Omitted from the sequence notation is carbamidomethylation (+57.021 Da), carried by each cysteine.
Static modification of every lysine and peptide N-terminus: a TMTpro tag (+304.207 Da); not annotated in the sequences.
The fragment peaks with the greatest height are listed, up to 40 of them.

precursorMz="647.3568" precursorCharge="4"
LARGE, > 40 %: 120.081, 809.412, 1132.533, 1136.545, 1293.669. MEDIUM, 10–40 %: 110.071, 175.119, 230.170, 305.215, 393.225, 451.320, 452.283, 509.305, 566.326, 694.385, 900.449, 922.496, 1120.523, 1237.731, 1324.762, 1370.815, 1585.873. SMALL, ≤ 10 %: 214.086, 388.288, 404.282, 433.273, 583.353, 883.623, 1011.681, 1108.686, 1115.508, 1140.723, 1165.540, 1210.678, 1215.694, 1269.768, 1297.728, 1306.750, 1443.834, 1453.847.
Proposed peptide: FGGQDIFM(ox)TEEQKK
Assignment confidence: 0.99
Mods: oxidation on M8
Error: -0.0 ppm
Matched intensity: 40%
Bonds covered: 12 of 13
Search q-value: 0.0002
Order not fixed by the main ion series: F7-M8
Fragment annotation: 120.081 = Imm-F, 305.215 = intact tag, 451.320 = y1, 452.283 = b1, 509.305 = b2, 566.326 = b3, 694.385 = b4, 809.412 = b5, 883.623 = y2, 922.496 = b6, 1011.681 = y3, 1140.723 = y4, 1269.768 = y5, 1370.815 = y6, 1453.847 = y7-CH4SO

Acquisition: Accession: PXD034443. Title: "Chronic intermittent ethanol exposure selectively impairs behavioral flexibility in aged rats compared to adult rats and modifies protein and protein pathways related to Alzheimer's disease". The sample was obtained from Rattus norvegicus. Experimental condition: material: hippocampus; time: young adult (8 weeks old at start); tmt mix: ethanol gavage and water gavage rats; fraction: 6. Proteins were subjected to digestion with trypsin. For these measurements the instrument was Q Exactive HF.